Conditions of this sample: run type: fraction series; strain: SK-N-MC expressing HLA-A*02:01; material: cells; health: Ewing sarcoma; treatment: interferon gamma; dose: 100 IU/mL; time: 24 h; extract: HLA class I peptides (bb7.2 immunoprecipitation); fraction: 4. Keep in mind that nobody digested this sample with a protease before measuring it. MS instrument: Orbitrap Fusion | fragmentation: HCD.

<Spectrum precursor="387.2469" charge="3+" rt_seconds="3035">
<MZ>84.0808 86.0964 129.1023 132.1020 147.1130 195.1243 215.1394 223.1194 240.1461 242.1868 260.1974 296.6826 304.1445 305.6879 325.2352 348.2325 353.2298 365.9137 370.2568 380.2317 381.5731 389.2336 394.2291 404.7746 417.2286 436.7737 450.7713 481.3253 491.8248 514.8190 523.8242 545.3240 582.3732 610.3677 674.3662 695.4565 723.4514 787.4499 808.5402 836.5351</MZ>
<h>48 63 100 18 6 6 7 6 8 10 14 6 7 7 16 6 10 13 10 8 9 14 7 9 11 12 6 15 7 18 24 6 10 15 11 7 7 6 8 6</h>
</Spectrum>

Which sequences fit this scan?
RM[Oxidation]LKEILKI - 99%

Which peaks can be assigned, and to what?
84.08 is imm(K-NH3), 86.10 is imm(L/I), 132.10 is y1, 240.15 is b2-CH4SO, 242.19 is y2-H2O, 260.20 is y2, 304.14 is b2, 353.23 is b3-CH4SO, 365.91 is prec-CH4SO+++, 381.57 is prec-NH3+++, 389.23 is a3, 394.23 is b6++, 417.23 is b3, 450.77 is b7++, 481.33 is b4-CH4SO, 514.82 is b8++, 545.32 is b4, 610.37 is b5-CH4SO, 674.37 is b5, 723.45 is b6-CH4SO, 787.45 is b6, 836.54 is b7-CH4SO